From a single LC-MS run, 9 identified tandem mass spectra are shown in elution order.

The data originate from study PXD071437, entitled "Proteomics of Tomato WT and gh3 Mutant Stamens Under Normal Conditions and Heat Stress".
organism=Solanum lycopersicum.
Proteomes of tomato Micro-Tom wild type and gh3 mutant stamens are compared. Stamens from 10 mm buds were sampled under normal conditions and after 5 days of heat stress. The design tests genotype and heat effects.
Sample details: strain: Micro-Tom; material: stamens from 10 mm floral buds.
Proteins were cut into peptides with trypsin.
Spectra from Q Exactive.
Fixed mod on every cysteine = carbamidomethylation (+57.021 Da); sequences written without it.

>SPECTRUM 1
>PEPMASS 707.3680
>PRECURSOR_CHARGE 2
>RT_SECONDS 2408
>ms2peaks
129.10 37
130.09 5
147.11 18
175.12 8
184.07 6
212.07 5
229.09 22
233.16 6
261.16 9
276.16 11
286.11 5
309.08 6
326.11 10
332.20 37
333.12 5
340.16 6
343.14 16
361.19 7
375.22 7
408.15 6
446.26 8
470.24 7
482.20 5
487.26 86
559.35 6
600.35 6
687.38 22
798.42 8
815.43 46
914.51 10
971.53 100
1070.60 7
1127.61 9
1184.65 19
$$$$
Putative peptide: NNGGVGVQSIPAGSR via the M+1 peak
Confidence in the match: confident
Cleavages seen: 10 of 14 | Organism: Solanum lycopersicum
Peak labels: y10 971.53; y5 487.26; y8 815.43; y7 687.38; b2 229.09; y13 1184.65; b4 343.14; b4-NH3 326.11; y9 914.51; y12 1127.61; y1 175.12; y8-NH3 798.42; y11 1070.60; y5-NH3 470.24; y6 600.35; b2-NH3 212.07; b6-NH3 482.20; b3 286.11

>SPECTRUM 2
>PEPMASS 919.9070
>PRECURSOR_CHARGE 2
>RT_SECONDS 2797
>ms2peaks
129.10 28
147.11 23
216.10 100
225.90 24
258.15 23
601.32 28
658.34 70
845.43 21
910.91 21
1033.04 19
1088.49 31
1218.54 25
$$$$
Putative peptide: TNYDKEDEWGPEVEK
Confidence in the match: fairly confident
Precursor error: -0.6 ppm | Cleavages seen: 5 of 14 | Termini: one end was not made by the enzyme
Peak labels: b2 216.10; y6 658.34; y9 1088.49; y1-H2O 129.10; y5 601.32; y2-H2O 258.15; y1 147.11

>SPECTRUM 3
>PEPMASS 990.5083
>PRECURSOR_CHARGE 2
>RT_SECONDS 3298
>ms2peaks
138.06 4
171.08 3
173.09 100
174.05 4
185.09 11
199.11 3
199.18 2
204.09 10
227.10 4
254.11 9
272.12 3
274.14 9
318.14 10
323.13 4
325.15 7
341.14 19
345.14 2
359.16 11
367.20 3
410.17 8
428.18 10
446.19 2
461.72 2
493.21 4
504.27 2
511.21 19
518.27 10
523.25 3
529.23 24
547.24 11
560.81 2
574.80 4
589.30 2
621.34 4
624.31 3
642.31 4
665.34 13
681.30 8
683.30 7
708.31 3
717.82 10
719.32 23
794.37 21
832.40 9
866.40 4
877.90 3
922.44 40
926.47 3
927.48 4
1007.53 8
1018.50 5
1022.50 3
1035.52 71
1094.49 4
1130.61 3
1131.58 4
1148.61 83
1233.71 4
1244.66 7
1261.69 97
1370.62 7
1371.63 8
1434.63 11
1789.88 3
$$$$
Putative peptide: ITNAQHEQIILPSSSSTPG
Confidence in the match: fairly confident
Precursor error: +3.1 ppm | Cleavages seen: 8 of 18 | Organism: Solanum lycopersicum | Termini: one end was not made by the enzyme
Peak labels: y2 173.09; b11 1261.69; b10 1148.61; b9 1035.52; b8 922.44; y8 719.32; b7 794.37; b6 665.34; int(PS) 185.09; int(PSSSST) 547.24; int(PSSS) 359.16; b9^2 518.27; y9 832.40; int(PSS-H2O) 254.11; y3 274.14; a9 1007.53; b11-NH3 1244.66; b9-NH3 1018.50; b10-NH3 1131.58; b10^2 574.80; y10-H2O 927.48; int(PSS) 272.12; b10-H2O 1130.61; int(TP) 199.11; int(PSSSS) 446.19

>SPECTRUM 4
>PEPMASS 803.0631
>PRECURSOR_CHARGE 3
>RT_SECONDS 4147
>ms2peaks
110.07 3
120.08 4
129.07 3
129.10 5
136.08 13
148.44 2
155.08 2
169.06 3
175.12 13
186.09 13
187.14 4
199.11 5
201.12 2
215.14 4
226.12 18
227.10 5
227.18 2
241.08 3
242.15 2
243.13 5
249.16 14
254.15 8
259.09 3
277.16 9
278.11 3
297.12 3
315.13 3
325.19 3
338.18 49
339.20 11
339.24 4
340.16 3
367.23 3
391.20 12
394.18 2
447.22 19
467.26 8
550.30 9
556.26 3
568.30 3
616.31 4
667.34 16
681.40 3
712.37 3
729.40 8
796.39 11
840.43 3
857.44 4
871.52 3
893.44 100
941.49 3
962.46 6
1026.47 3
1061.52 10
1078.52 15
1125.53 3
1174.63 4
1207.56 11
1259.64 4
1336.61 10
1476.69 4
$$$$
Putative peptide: IYNPQIQTIEEGQPETLDYR
Confidence in the match: confident
Precursor error: -1.2 ppm | Cleavages seen: 13 of 19 | Organism: Solanum lycopersicum | Termini: one end was not made by the enzyme
Peak labels: y7 893.44; y2 338.18; y7^2 447.22; int(PQ) 226.12; y5 667.34; y9 1078.52; a2 249.16; Imm-Y 136.08; int(GQ) 186.09; y1 175.12; b3 391.20; y6 796.39; y10 1207.56; y11 1336.61; b2 277.16; b6 729.40; int(PQIQ) 467.26; int(PE) 227.10; int(IE) 243.13; int(PE-CO) 199.11; b5 616.31; int(TI-CO) 187.14; int(TI) 215.14; b7 857.44; int(EE-H2O) 241.08; int(EE) 259.09; int(PQIQTI) 681.40; int(EGQ-H2O) 297.12; b6-NH3 712.37; int(YN) 278.11; b7-NH3 840.43; int(NPQ) 340.16; int(EGQ) 315.13; int(QI) 242.15

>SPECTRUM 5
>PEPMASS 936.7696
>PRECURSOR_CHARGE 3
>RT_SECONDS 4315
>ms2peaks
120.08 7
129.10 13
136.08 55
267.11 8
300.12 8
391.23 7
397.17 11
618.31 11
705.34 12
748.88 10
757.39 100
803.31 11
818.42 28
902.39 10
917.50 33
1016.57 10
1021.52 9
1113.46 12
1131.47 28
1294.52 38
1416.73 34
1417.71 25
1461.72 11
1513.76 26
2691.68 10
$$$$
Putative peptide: EHMGFSNVNDYPPSDTVVLSEDNLK via the M+1 peak
Confidence in the match: fairly confident
Cleavages seen: 11 of 24 | Organism: Solanum lycopersicum
Peak labels: y14^2 757.39; Imm-Y 136.08; b11 1294.52; y13 1416.73; y8 917.50; b10 1131.47; y7 818.42; y14 1513.76; y1-H2O 129.10; b10-H2O 1113.46; y6 705.34; b7 803.31; y5 618.31; int(PPSD) 397.17; y9 1016.57; b8 902.39; y14-NH3^2 748.88; b2 267.11; int(PSD) 300.12; Imm-F 120.08

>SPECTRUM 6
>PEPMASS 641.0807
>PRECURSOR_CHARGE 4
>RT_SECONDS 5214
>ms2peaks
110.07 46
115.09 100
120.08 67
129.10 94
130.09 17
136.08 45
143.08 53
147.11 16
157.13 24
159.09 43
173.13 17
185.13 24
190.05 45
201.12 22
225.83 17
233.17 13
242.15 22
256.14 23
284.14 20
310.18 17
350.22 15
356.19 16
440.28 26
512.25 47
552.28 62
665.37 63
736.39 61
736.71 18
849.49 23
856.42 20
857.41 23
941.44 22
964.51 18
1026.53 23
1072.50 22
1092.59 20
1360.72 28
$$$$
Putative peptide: AAVIHYNGDMKPWLDIALNQYK via the M+1 peak
Confidence in the match: confident
Cleavages seen: 12 of 21 | Organism: Solanum lycopersicum
Peak labels: a2 115.09; y1-H2O 129.10; y5 665.37; y4 552.28; y6 736.39; b2 143.08; int(PWLD) 512.25; Imm-H 110.07; Imm-Y 136.08; Imm-W 159.09; y11 1360.72; int(IA) 185.13; int(IA-CO) 157.13; y7 849.49; int(PW-CO) 256.14; b9 941.44; b3 242.15; b10 1072.50; int(PW) 284.14; b15^2 856.42; y8 964.51; y2 310.18; y1-NH3 130.09; y1 147.11; int(LNQ) 356.19; int(VIH) 350.22

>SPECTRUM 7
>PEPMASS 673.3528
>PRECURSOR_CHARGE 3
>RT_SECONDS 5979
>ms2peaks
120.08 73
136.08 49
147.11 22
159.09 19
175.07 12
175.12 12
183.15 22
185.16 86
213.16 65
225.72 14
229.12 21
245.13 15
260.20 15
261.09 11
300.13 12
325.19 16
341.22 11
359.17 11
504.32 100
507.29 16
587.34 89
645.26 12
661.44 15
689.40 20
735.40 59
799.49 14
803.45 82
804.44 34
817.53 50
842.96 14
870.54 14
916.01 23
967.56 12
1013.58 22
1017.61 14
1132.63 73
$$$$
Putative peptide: SSSWNTILDPLNGQPFIK via the M+1 peak
Confidence in the match: fairly confident
Cleavages seen: 7 of 17 | Organism: Solanum lycopersicum
Peak labels: y4 504.32; y7 803.45; Imm-F 120.08; y1 147.11; y9 1013.58; y6 689.40; Imm-W 159.09; int(PLN) 325.19; y9^2 507.29; y2 260.20; b2 175.07; int(NGQ) 300.13; b6-H2O 645.26

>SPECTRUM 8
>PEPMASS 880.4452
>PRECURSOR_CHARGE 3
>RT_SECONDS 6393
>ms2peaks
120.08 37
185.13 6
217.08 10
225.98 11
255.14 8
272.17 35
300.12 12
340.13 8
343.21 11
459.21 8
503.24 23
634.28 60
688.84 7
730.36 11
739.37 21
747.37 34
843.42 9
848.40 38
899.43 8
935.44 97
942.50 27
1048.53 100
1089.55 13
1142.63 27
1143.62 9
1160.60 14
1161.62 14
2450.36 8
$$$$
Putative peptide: LANEDKATVFATDTILSTLMCAPR via the M+1 peak
Confidence in the match: confident
Cleavages seen: 15 of 23 | Organism: Solanum lycopersicum
Peak labels: y9 1048.53; y8 935.44; y5 634.28; y7 848.40; Imm-F 120.08; y2 272.17; y6 747.37; b9 942.50; y4 503.24; b14^2 739.37; y10 1161.62; b11 1160.60; b10 1089.55; b14-H2O^2 730.36; y3 343.21; int(TD) 217.08; y10-H2O 1143.62; b8 843.42; y2-NH3 255.14; b13^2 688.84; b2 185.13

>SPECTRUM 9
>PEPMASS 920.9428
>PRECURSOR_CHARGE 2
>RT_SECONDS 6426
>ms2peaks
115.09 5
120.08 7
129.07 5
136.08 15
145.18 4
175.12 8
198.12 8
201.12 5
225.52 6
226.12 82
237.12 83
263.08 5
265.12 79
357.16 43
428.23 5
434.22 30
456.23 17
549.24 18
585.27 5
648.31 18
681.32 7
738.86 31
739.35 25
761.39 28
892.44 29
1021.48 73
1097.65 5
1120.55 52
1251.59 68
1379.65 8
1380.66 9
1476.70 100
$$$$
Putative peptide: TYVPQMVEMLVDCVR via the M+1 peak
Confidence in the match: confident
Cleavages seen: 12 of 14 | Organism: Solanum lycopersicum
Peak labels: y12 1476.70; a2 237.12; int(PQ) 226.12; b2 265.12; y8 1021.48; y10 1251.59; y9 1120.55; int(PQM) 357.16; y12^2 738.86; y3 434.22; y7 892.44; y6 761.39; y5 648.31; y4 549.24; int(VPQM) 456.23; Imm-Y 136.08; y11 isotope 1380.66; y1 175.12; int(PQ-CO) 198.12; y11 1379.65; y11-H2O^2 681.32; int(PQMVE) 585.27